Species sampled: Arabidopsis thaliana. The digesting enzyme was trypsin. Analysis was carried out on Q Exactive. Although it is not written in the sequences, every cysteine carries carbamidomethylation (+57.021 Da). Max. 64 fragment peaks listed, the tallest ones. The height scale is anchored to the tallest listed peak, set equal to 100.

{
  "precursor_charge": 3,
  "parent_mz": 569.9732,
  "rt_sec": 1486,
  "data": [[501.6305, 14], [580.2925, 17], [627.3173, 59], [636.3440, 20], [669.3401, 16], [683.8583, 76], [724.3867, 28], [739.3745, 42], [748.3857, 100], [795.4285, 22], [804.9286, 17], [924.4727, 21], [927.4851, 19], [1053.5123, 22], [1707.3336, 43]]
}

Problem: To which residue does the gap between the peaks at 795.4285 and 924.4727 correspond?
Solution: The spacing of 129.0442 matches glutamate (E), whose residue mass is 129.0426.

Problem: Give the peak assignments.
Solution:
724.3867	y6
795.4285	y7
924.4727	y8
1053.5123	y9
627.3173	y11(2+)
683.8583	y12(2+)
748.3857	y13(2+)
804.9286	y14(2+)
739.3745	y13-H2O(2+)

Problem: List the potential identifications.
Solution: VLELSLEEARQLGHN
Est. probability: 99%
Close rivals: -

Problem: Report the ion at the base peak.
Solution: m/z 748.3857 corresponds to y13(2+), i.e. the last 13 residues (ELSLEEARQLGHN), charge 2+.

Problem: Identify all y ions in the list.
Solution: y6, y7, y8, y9, y11, y12, y13 and y14.

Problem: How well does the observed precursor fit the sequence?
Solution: The deviation from the calculated m/z of 569.9723 is +1.5 ppm.